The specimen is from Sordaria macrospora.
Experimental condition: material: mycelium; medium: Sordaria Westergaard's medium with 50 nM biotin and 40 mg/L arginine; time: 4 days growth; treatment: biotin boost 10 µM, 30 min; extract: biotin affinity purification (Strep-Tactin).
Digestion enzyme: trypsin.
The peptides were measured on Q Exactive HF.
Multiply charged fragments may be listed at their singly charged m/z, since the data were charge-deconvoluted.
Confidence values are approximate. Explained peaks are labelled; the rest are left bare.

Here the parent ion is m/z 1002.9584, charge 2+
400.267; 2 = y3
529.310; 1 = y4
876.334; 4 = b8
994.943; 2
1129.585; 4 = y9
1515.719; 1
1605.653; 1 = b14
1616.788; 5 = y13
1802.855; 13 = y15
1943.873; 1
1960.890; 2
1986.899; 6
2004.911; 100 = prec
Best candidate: SDADRDTDEITQEEKPR, 0.90
Mods: none
Elemental formula: C79H129N25O36
Calculated monoisotopic mass: 2003.9032 Da
Precursor error: -0.5 ppm
Explained intensity: 92%
Bond coverage: 5 of 16
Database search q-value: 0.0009
Protein match: RRM domain-containing protein (SMACR_00702, A0A8S8ZWS9)
Taxon: Sordaria macrospora
Residues whose order the peaks leave open: S1-D2, A3-D4, R5-D8, E9-E13, K15-R17